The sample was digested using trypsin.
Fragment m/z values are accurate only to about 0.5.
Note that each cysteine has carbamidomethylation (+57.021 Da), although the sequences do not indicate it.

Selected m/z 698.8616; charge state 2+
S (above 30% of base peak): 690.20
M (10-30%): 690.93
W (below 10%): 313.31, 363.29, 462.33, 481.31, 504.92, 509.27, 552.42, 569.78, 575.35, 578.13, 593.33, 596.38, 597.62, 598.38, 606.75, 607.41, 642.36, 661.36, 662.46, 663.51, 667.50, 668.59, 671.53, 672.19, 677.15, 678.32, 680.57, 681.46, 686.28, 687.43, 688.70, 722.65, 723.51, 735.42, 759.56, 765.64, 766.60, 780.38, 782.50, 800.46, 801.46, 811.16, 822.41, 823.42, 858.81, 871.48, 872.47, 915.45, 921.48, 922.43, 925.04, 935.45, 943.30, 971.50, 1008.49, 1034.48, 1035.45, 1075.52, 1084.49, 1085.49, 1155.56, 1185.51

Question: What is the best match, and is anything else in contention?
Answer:
#1 IAQYVCSLVSTR 90%

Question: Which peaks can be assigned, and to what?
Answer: 363.29 y3, 462.33 y4, 921.48 y8, 1084.49 y9, 606.75 y10++, 1034.48 b9, 822.41 y7 or b7, 690.20 parent-H2O++, 922.43 y8 M+1, 1035.45 b9 M+1, 1085.49 y9 M+1

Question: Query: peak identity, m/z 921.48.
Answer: m/z 921.48 = y8; the last 8 residues (VCSLVSTR), charge 1+.

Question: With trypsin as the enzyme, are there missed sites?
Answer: No site was missed.

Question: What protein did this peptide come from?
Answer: Phosphotransferase (CGI_10017042, K1QYF7), residues 402 to 413 (shared; other genes: 8).

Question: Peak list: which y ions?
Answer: y3, y4, y8, y9 and y10.